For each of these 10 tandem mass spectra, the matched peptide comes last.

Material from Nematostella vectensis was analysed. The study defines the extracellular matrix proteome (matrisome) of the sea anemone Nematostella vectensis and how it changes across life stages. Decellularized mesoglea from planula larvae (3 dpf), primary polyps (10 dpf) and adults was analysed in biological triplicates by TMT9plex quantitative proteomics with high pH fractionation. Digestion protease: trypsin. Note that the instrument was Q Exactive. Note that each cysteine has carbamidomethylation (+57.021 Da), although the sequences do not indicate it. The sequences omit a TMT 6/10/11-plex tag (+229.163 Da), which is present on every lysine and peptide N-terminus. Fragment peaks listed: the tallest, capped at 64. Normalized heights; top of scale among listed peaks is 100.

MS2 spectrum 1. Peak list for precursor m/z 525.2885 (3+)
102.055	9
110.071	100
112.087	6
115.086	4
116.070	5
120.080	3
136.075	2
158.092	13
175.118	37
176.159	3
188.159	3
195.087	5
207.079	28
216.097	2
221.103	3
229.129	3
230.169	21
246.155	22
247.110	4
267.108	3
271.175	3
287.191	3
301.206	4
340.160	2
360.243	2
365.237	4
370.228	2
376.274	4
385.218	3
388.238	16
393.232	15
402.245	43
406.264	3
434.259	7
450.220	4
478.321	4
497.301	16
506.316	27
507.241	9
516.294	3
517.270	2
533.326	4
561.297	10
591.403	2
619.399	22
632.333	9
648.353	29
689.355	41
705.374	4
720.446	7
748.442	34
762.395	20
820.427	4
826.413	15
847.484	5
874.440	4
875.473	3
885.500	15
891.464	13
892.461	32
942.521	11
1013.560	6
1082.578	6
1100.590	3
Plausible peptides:
1. YLLEHGASVEAR | 99%
Formula: C67[13C]4H113N18[15N]O21
Share of listed intensity explained: 60%
Bond coverage: 10 of 11
Protein: Uncharacterized protein (NEMVEDRAFT_v1g121344, A7SK81)
Location: 38-49
Neutral mass: 1572.844 Da
Fragment matches: 102.055 Imm-E, 110.071 Imm-H, 112.087 Imm-R-NH3, 136.075 Imm-Y, 158.092 y(1)-NH3, 175.118 y(1), 195.087 int HG, 216.097 int GAS, 229.129 y(2)-NH3, 230.169 whole tag, 246.155 y(2), 267.108 int EH, 365.237 a(1), 393.232 b(1), 478.321 a(2), 506.316 b(2), 561.297 y(5), 591.403 a(3), 619.399 b(3), 632.333 y(6), 689.355 y(7), 720.446 a(4), 748.442 b(4), 826.413 y(8), 885.500 b(5), 942.521 b(6), 1013.560 b(7), 1082.578 b(8)-H2O, 1100.590 b(8)

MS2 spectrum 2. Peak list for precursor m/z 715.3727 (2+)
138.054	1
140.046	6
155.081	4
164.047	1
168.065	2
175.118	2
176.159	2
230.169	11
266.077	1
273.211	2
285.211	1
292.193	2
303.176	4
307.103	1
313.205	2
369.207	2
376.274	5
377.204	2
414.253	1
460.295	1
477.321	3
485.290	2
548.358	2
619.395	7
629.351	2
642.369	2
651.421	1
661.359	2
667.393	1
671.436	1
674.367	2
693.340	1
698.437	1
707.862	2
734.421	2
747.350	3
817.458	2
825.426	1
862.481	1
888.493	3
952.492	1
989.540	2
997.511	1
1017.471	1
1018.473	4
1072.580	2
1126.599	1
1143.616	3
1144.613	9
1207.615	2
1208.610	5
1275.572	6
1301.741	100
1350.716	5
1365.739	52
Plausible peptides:
1. M[Oxidation]TAM[Oxidation]DAATK | 90%
Formula: C53[13C]8H106N12[15N]2O20S2
Share of listed intensity explained: 17%
Bond coverage: 7 of 8
Protein: ATP synthase subunit gamma (NEMVEDRAFT_v1g239595, A7RNI6)
Location: 252-260
Neutral mass: 1428.731 Da
Fragment matches: 230.169 whole tag, 376.274 y(1), 377.204 b(1), 414.253 b(2)-CH4SO, 460.295 y(2)-NH3, 477.321 y(2), 485.290 b(3)-CH4SO, 548.358 y(3), 619.395 y(4), 734.421 y(5), 747.350 b(5)-CH4SO, 817.458 y(6)-CH4SO, 888.493 y(7)-CH4SO, 952.492 y(7), 989.540 y(8)-CH4SO

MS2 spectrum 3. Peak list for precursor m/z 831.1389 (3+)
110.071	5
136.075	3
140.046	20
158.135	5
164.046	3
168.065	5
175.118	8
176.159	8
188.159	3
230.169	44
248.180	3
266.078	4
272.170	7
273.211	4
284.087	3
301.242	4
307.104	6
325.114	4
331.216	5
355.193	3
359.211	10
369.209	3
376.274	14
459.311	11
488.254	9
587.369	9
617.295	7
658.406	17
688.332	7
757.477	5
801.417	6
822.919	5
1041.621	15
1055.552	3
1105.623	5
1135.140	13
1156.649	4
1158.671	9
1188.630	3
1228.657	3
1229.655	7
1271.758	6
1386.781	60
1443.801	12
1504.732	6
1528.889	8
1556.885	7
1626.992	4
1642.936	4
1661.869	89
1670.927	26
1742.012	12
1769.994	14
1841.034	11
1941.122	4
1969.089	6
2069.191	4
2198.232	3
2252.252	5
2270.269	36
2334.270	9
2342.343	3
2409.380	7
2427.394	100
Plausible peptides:
1. EEEAIKLDGLNVAQM[Oxidation]K | 99%
Formula: C100[13C]12H190N23[15N]3O34S
Share of listed intensity explained: 47%
Bond coverage: 15 of 15
Protein: Histidine kinase/HSP90-like ATPase domain-containing protein (NEMVEDRAFT_v1g181671, A7RT97)
Location: 55-70
Neutral mass: 2490.395 Da
Fragment matches: 230.169 whole tag, 331.216 a(1), 359.211 b(1), 376.274 y(1), 459.311 y(2)-CH4SO, 488.254 b(2), 587.369 y(3)-CH4SO, 617.295 b(3), 658.406 y(4)-CH4SO, 688.332 b(4), 757.477 y(5)-CH4SO, 801.417 b(5), 1041.621 y(8)-CH4SO, 1105.623 y(8), 1156.649 y(9)-CH4SO, 1158.671 b(6), 1271.758 b(7), 1386.781 b(8), 1443.801 b(9), 1528.889 a(10), 1556.885 b(10), 1626.992 y(11)-CH4SO, 1642.936 a(11), 1670.927 b(11), 1742.012 a(12), 1769.994 b(12), 1841.034 b(13), 1969.089 b(14), 2069.191 y(15)-CH4SO

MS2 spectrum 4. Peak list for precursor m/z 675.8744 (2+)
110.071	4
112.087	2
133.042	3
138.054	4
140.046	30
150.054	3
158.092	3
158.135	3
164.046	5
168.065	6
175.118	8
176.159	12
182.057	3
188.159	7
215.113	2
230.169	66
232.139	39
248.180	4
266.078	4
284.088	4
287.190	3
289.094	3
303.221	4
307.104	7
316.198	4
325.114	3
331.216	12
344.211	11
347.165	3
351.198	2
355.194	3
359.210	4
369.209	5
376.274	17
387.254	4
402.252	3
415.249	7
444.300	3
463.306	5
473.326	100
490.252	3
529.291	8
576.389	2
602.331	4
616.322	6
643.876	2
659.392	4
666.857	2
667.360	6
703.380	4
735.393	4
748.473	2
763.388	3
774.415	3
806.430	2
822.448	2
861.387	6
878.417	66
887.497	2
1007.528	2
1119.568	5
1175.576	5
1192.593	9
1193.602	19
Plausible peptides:
1. NANSFDPK | 99%
Formula: C54[13C]8H97N13[15N]2O18
Share of listed intensity explained: 53%
Bond coverage: 7 of 7
Protein: Cytoplasmic dynein 2 heavy chain 1 (NEMVEDRAFT_v1g244113, A7SBE7)
Location: 3107-3114
Neutral mass: 1349.734 Da
Fragment matches: 230.169 whole tag, 344.211 b(1), 359.210 y(4)-H2O++, 376.274 y(1), 387.254 a(2), 415.249 b(2), 473.326 y(2), 529.291 b(3), 616.322 b(4), 667.360 parent-NH3++, 735.393 a(5), 763.388 b(5), 822.448 y(5), 861.387 b(6)-NH3, 878.417 b(6), 1007.528 y(7)

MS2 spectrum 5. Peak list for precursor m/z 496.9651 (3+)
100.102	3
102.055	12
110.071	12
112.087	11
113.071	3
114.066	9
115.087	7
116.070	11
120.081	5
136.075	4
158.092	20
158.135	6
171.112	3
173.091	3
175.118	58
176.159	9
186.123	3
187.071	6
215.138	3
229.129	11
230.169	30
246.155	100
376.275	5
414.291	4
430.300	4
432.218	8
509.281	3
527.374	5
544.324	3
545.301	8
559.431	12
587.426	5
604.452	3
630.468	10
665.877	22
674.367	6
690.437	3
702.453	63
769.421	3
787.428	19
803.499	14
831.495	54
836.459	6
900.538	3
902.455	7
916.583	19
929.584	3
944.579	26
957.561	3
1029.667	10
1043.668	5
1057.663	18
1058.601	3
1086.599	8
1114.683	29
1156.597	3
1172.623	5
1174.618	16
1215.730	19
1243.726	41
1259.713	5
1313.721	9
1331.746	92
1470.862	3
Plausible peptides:
1. KDEILGEAR | 99%
Formula: C59[13C]8H115N15[15N]2O20
Share of listed intensity explained: 66%
Bond coverage: 8 of 8
Protein: Centrosomin N-terminal motif 1 domain-containing protein (NEMVEDRAFT_v1g247425, A7SU50)
Location: 307-315
Neutral mass: 1487.873 Da
Fragment matches: 102.055 Imm-E, 112.087 Imm-R-NH3, 158.092 y(1)-NH3, 171.112 int LG, 175.118 y(1), 187.071 int GE, 229.129 y(2)-NH3, 230.169 whole tag, 246.155 y(2), 432.218 y(4), 545.301 y(5), 559.431 a(1), 587.426 b(1), 702.453 b(2), 769.421 y(7)-H2O, 787.428 y(7), 803.499 a(3), 831.495 b(3), 902.455 y(8), 916.583 a(4), 944.579 b(4), 1029.667 a(5), 1057.663 b(5), 1114.683 b(6), 1215.730 a(7), 1243.726 b(7)

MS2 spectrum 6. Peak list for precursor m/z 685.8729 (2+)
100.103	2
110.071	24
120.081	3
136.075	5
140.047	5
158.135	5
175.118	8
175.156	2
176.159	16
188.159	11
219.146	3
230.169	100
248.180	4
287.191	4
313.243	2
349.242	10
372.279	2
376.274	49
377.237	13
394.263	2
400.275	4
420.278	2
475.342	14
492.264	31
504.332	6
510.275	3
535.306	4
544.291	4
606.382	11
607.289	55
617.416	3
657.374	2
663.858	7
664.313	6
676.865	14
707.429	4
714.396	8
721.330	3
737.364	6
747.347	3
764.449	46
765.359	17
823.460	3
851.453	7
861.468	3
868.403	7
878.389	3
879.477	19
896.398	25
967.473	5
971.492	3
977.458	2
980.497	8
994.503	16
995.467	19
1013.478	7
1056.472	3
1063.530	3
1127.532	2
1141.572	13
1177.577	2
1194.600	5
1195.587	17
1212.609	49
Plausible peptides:
1. FDDGTMVK | 99%
Formula: C55[13C]8H101N11[15N]2O18S
Share of listed intensity explained: 65%
Bond coverage: 7 of 7
Protein: Dynein axonemal heavy chain 7 (NEMVEDRAFT_v1g161999, A7RRR2)
Location: 2036-2043
Neutral mass: 1369.731 Da
Fragment matches: 120.081 Imm-F, 230.169 whole tag, 349.242 a(1), 376.274 y(1), 377.237 b(1), 475.342 y(2), 492.264 b(2), 606.382 y(3), 607.289 b(3), 664.313 b(4), 676.865 parent-H2O++, 707.429 y(4), 737.364 a(5), 747.347 b(5)-H2O, 764.449 y(5), 765.359 b(5), 861.468 y(6)-H2O, 868.403 a(6), 878.389 b(6)-H2O, 879.477 y(6), 896.398 b(6), 967.473 a(7), 977.458 b(7)-H2O, 994.503 y(7), 995.467 b(7)

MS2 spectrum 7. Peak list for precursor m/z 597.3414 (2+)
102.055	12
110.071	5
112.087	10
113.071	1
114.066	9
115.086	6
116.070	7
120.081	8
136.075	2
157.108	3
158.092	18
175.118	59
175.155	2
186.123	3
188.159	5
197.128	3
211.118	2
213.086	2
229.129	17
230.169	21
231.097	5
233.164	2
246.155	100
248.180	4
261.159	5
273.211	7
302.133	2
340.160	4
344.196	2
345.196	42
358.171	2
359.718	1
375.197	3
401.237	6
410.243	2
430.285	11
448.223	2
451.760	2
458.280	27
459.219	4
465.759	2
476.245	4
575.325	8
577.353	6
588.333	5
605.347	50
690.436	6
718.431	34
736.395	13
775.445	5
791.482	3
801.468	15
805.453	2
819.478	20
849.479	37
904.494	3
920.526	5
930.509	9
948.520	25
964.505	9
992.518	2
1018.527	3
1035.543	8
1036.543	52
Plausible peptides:
1. DIFLTEAR | 99%
Formula: C51[13C]4H89N12[15N]O16
Share of listed intensity explained: 78%
Bond coverage: 7 of 7
Protein: Carboxylic ester hydrolase (NEMVEDRAFT_v1g244109, A7SBE0)
Location: 352-359
Neutral mass: 1192.668 Da
Fragment matches: 102.055 Imm-E, 112.087 Imm-R-NH3, 120.081 Imm-F, 157.108 y(1)-H2O, 158.092 y(1)-NH3, 175.118 y(1), 213.086 int TE-H2O, 229.129 y(2)-NH3, 230.169 whole tag, 231.097 int TE, 233.164 int IF-CO, 246.155 y(2), 261.159 int IF, 302.133 int TEA, 345.196 b(1), 358.171 y(3)-NH3, 375.197 y(3), 430.285 a(2), 458.280 b(2), 459.219 y(4)-NH3, 476.245 y(4), 577.353 a(3), 588.333 parent-H2O++, 605.347 b(3), 690.436 a(4), 718.431 b(4), 736.395 y(6), 791.482 a(5), 801.468 b(5)-H2O, 819.478 b(5), 849.479 y(7), 920.526 a(6), 930.509 b(6)-H2O, 948.520 b(6)

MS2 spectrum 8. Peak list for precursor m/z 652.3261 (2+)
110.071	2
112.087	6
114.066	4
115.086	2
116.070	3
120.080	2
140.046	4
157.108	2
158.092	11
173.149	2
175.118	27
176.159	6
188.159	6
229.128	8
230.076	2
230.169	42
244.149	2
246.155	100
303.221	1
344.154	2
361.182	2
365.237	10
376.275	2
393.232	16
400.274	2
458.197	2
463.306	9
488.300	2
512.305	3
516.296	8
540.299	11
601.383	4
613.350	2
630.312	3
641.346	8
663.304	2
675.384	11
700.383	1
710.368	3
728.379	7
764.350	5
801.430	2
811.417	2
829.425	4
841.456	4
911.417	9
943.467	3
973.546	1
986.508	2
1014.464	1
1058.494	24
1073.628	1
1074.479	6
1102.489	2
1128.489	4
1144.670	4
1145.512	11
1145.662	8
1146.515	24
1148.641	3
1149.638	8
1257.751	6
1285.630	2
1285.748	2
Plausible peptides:
1. YFTSTNDAR | 99%
Formula: C54[13C]4H87N14[15N]O19
Share of listed intensity explained: 66%
Bond coverage: 8 of 8
Protein: Acyl-coenzyme A oxidase (NEMVEDRAFT_v1g237514, A7STV6)
Location: 612-620
Neutral mass: 1302.638 Da
Fragment matches: 112.087 Imm-R-NH3, 120.080 Imm-F, 157.108 y(1)-H2O, 158.092 y(1)-NH3, 175.118 y(1), 229.128 y(2)-NH3, 230.076 int ND, 230.169 whole tag, 246.155 y(2), 344.154 y(3)-NH3, 361.182 y(3), 365.237 a(1), 393.232 b(1), 458.197 y(4)-NH3, 512.305 a(2), 540.299 b(2), 613.350 a(3), 641.346 b(3), 663.304 y(6), 700.383 a(4), 710.368 b(4)-H2O, 728.379 b(4), 764.350 y(7), 801.430 a(5), 811.417 b(5)-H2O, 829.425 b(5), 911.417 y(8), 943.467 b(6), 1058.494 b(7)

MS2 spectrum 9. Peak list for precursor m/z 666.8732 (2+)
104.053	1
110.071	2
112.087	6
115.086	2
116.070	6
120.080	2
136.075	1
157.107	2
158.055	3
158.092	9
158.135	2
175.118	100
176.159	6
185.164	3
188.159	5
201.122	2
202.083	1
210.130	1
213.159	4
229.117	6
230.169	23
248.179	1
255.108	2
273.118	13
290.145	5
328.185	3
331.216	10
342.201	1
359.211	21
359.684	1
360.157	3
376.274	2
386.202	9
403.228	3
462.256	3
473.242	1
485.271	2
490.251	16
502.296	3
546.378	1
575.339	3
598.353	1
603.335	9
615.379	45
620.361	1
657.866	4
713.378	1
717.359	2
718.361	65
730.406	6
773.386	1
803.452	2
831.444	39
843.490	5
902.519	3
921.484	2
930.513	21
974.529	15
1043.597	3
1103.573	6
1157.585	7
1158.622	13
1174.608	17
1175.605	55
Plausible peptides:
1. EMIDLVLDR | 99%
Formula: C55[13C]4H102N13[15N]O18S
Share of listed intensity explained: 79%
Bond coverage: 8 of 8
Protein: Tubulin alpha chain (NEMVEDRAFT_v1g235000, A7S699)
Location: 113-121
Neutral mass: 1331.732 Da
Fragment matches: 104.053 Imm-M, 112.087 Imm-R-NH3, 157.107 y(1)-H2O, 158.092 y(1)-NH3, 175.118 y(1), 185.164 int LV-CO, 201.122 int ID-CO, 213.159 int LV, 229.117 int ID, 230.169 whole tag, 273.118 y(2)-NH3, 290.145 y(2), 328.185 int DLV, 331.216 a(1), 342.201 int IDL, 359.211 b(1), 360.157 int MID, 386.202 y(3)-NH3, 403.228 y(3), 462.256 a(2), 473.242 int MIDL, 485.271 y(4)-NH3, 490.251 b(2), 502.296 y(4), 575.339 a(3), 598.353 y(5)-NH3, 603.335 b(3), 615.379 y(5), 657.866 parent-H2O++, 713.378 y(6)-NH3, 718.361 b(4), 730.406 y(6), 803.452 a(5), 831.444 b(5), 843.490 y(7), 902.519 a(6), 930.513 b(6), 974.529 y(8), 1043.597 b(7), 1158.622 b(8)

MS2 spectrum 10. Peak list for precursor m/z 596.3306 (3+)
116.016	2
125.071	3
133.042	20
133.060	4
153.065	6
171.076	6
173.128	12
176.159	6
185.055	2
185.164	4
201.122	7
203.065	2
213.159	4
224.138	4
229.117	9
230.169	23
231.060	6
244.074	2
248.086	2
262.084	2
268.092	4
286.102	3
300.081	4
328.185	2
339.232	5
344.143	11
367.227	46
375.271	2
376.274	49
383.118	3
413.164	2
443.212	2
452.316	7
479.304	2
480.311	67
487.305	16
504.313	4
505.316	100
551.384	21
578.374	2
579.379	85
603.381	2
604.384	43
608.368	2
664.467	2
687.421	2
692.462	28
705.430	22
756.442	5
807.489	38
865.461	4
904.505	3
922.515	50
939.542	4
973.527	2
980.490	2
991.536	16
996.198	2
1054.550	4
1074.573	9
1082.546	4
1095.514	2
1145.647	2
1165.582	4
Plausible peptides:
1. HIVLDDCTVEK | 99%
Formula: C72[13C]8H133N17[15N]2O24S
Share of listed intensity explained: 87%
Bond coverage: 10 of 10
Protein: Gelsolin-like domain-containing protein (NEMVEDRAFT_v1g243391, A7S7K4)
Location: 235-245
Neutral mass: 1785.970 Da
Fragment matches: 133.042 Imm-C(cam), 173.128 int TV-CO, 185.164 int IV-CO, 201.122 int TV, 203.065 int DD-CO, 213.159 int IV, 229.117 int LD, 230.169 whole tag, 231.060 int DD, 244.074 int CT-H2O, 262.084 int CT, 328.185 int VLD, 339.232 a(1), 344.143 int LDD, 367.227 b(1), 376.274 y(1), 443.212 int VLDD, 452.316 a(2), 480.311 b(2), 487.305 y(2)-H2O, 505.316 y(2), 551.384 a(3), 579.379 b(3), 604.384 y(3), 664.467 a(4), 687.421 y(4)-H2O, 692.462 b(4), 705.430 y(4), 807.489 b(5), 865.461 y(5), 904.505 b(6)-H2O, 922.515 b(6), 980.490 y(6), 1054.550 a(7), 1082.546 b(7), 1095.514 y(7), 1165.582 b(8)-H2O